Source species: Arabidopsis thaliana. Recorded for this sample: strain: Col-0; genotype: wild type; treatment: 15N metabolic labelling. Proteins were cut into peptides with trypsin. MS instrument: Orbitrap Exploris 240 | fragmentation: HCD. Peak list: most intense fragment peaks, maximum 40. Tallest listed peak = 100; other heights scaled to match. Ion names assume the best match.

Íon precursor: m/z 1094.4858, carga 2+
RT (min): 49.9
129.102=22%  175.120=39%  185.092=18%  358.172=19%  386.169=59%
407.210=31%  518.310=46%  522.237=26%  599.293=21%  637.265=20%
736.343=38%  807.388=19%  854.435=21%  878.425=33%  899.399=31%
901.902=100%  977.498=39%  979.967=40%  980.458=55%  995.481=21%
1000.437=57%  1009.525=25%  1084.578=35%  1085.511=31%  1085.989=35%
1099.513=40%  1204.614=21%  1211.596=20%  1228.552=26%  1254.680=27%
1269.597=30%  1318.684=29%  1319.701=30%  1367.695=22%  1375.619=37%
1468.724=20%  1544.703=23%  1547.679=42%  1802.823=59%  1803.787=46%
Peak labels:
175.120  y1
407.210  y3
522.237  y4
637.265  y5
899.399  y7
1000.437  y8
1099.513  y9
1228.552  y10
1375.619  y11
1547.679  y13
901.902  y16++
185.092  b2
386.169  b4
358.172  a4
Candidate: PSSNPGTGDFEVTYVDDTMR, high, 99%
Elemental formula: C92H138N24O36S | Theoretical neutral mass: 2186.9426 Da | Precursor error: +6.6 ppm | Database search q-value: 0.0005 | Observed mass: 2186.957 Da | Order taken from the database: P1-S2, S3-N4, P5-T7, G8-D9, Y14-V15, T18-M19